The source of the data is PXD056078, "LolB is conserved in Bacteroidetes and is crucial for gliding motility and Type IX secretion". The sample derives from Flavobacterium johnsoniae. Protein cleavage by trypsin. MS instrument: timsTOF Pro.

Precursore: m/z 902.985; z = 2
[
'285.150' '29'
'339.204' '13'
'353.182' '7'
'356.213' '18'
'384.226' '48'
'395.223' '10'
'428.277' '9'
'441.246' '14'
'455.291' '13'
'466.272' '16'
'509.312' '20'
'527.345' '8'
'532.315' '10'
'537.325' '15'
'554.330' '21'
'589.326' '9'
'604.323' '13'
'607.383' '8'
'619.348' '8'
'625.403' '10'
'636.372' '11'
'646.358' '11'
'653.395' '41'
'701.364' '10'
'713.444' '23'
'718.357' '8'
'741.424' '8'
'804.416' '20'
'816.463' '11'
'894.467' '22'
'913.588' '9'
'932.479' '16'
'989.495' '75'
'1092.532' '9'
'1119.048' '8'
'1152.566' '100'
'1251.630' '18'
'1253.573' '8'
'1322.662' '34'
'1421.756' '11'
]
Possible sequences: {"GINVVAVYGGASITEQAR": "90%"}
Modified residues: none
Monoisotopic mass: 1803.9479 Da
Matched intensity: 60%
Bond coverage: 7 of 17
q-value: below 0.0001
Order not shown by the fragments: G1-V4, G10-A11, S12-R18
Labelled peaks:
ion	m/z
b4	384.23
b5-NH3	466.27
b6	554.33
a7	625.40
b7-NH3	636.37
b7	653.40
y7	804.42
b8	816.46
precursor-NH3++	894.47
y9	932.48
y10	989.50
y11	1152.57
y12	1251.63
y13	1322.66
y14	1421.76